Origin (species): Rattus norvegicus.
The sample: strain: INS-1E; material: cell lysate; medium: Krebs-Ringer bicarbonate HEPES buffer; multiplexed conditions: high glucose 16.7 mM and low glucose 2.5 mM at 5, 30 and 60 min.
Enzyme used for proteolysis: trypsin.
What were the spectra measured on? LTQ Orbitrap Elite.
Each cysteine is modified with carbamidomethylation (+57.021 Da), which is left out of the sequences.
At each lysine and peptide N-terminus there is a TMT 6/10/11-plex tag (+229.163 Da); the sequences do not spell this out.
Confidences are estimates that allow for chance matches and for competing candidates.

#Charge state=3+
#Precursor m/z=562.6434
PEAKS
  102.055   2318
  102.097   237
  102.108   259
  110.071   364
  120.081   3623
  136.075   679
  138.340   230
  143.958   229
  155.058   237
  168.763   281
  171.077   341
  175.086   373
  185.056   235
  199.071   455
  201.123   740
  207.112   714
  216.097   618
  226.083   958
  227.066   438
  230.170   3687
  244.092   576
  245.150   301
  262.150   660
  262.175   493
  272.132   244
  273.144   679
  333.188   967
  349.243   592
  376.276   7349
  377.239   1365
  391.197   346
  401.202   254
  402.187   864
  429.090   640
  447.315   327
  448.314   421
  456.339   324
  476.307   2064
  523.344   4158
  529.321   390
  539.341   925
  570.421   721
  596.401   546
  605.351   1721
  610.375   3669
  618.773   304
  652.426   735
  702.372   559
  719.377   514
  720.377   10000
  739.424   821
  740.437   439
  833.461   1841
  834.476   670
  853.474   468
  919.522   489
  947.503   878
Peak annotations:
y1+ +K	376.276
y2+ +F	523.344
y2++	262.175
y3+ +S	610.375
y4+ +E	739.424
b1+ +F	377.239
b2+ +V	476.307
b3+ +E	605.351
b4+ +D	720.377
b5+ +L	833.461
b6+ +N	947.503
b4-H2O+	702.372
a1+	349.243
a2+	448.314
int(NE-CO)	216.097
int(NE-H2O)	226.083
int(NE)	244.092
immonium E	102.055
immonium F	120.081
tag ion	230.170
Match: FVEDLNESFK, confident
PTMs: only the fixed ones; Calculated monoisotopic mass: 1684.9078 Da; Matched intensity: 73%; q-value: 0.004